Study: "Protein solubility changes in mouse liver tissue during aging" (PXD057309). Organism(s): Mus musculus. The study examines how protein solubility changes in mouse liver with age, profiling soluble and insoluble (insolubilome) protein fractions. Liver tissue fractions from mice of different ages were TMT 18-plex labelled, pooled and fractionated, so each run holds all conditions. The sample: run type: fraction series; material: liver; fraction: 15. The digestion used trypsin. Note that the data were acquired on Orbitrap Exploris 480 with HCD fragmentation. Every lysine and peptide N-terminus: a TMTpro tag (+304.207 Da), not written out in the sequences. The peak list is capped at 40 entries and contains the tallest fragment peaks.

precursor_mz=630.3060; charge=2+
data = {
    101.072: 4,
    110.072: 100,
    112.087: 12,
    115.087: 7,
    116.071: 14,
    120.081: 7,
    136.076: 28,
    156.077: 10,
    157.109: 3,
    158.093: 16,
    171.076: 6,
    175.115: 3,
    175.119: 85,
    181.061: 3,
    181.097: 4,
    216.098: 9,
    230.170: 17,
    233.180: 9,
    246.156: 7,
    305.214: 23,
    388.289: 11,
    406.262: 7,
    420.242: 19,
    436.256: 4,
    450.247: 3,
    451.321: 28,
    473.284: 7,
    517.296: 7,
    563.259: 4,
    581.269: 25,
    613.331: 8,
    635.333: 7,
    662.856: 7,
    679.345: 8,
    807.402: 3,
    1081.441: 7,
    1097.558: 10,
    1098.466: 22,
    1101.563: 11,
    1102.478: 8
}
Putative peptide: MQDQYDR
Est. probability: 0.85
Alternative assignments: none of these - 0.15
Modifications: only the fixed ones
Precursor mass error: +3.0 ppm
Matched intensity: 38%
Bond coverage: 4 of 6
Matched peaks: 101.072 = immonium Q, 112.087 = immonium R-NH3, 136.076 = immonium Y, 157.109 = y1-H2O, 158.093 = y1-NH3, 175.119 = y1, 305.214 = tag ion, 436.256 = b1, 563.259 = y4-H2O, 581.269 = y4, 679.345 = b3, 807.402 = b4